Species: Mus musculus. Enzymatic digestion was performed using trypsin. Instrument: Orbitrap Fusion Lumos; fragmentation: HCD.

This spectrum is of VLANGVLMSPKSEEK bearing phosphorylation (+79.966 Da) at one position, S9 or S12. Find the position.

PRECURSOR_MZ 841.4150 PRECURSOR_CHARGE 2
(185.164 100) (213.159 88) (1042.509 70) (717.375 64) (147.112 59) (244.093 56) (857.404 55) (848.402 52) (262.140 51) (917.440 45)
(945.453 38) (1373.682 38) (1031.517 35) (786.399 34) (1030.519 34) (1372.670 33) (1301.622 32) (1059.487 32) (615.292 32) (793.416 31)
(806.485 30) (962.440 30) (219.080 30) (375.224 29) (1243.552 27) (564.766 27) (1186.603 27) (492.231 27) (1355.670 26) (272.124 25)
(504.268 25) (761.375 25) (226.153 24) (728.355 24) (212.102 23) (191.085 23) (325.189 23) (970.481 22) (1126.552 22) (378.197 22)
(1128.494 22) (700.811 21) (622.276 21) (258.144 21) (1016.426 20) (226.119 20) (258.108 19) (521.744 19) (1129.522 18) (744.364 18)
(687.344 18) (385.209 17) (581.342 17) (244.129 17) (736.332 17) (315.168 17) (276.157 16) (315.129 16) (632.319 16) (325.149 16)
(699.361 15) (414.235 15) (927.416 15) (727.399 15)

The modification is located at S9, i.e. VLANGVLMS(+79.97)PKSEEK. The fragment evidence, y_4 at 492.231 and y_6 at 717.375, agrees with S9 but not with S12.

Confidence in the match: very high
Assignments: {"y_1": 147.112, "a_2": 185.164, "b_2": 213.159, "y_2-H2O": 258.144, "y_2": 276.157, "y_4": 492.231, "y_6-H2O": 699.361, "y_6": 717.375, "y_7-H3PO4": 786.399, "y_8-H3PO4": 917.440, "y_9-H3PO4": 1030.519, "y_9-H3PO4 iso1": 1031.517, "y_9": 1128.494, "y_11-H3PO4": 1186.603}